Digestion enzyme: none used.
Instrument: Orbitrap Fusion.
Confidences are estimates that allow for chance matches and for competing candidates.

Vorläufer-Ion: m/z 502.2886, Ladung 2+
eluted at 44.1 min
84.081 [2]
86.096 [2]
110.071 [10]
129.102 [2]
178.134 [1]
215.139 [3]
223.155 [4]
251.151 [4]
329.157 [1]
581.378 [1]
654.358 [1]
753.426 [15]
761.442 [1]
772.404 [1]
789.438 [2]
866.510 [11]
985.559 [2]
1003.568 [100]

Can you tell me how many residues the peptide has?
It has 9 residues.

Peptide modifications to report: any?
No, there is none to report.

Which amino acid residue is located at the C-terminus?
That is valine (V).

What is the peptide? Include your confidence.
HLGDRPIPV
Reliability: 0.99

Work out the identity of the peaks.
{"y2": 215.139, "y5": 581.378, "y7": 753.426, "y8": 866.510, "b2": 251.151, "b7": 789.438, "b7-NH3": 772.404, "a2": 223.155, "a7": 761.442, "precursor": 1003.568, "int GDR": 329.157, "imm. L/I": 86.096, "imm. H": 110.071}

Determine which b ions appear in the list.
b2 and b7.

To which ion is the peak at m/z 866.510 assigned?
m/z 866.510 is y8: the last 8 residues (LGDRPIPV), charge 1+.

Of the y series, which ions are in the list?
y2, y5, y7 and y8.